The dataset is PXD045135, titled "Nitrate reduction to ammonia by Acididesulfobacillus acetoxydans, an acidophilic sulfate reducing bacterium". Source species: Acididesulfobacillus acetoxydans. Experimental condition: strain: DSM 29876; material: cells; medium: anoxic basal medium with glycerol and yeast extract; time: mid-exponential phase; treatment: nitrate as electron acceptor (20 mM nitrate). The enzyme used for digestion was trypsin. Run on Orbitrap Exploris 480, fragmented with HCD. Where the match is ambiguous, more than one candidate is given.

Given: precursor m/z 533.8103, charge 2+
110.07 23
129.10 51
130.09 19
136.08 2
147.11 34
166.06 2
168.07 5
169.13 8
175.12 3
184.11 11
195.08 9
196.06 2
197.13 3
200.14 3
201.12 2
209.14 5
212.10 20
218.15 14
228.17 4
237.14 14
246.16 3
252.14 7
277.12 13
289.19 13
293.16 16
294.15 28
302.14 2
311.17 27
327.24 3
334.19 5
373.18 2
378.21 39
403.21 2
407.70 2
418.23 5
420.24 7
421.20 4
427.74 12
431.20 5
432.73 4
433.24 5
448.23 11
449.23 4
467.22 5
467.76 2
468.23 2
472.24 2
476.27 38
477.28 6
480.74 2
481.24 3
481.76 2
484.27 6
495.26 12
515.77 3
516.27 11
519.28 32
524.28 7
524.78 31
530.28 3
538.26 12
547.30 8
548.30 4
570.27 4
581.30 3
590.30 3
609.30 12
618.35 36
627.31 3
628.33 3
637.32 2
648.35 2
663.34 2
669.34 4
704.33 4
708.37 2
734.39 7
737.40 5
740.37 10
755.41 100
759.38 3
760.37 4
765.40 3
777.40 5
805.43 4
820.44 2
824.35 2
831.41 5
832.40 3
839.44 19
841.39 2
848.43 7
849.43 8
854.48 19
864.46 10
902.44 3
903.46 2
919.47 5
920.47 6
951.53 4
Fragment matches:
immonium H	110.07
y(1)	175.12
b(2)	228.17
y(4)-NH3^2	277.12
b(3)	327.24
y(8)^2	484.27
y(4)	570.27
y(5)	669.34
y(6)	740.37
y(7)	839.44
First choice: VKVAVEEHR
P(correct): 0.90
Competing matches: n/a
Elemental formula: C46H79N15O14 | Monoisotopic mass: 1065.5931 Da | Cleavages seen: 6 of 8 | Residues whose order the peaks leave open: E6-H8
Apparently also in the isolation window: NPVHVTEAAK, 2+, precursor 533.29. Ions: y(1) 147.11, b(2) 212.10, y(2) 218.15, y(3) 289.19, b(3) 311.17, y(4) 418.23, b(4) 448.23, y(5) 519.28, b(5) 547.30, y(6) 618.35, b(6) 648.35, y(7) 755.41, b(7) 777.40, b(8) 848.43, y(8) 854.48, b(9) 919.47, y(9) 951.53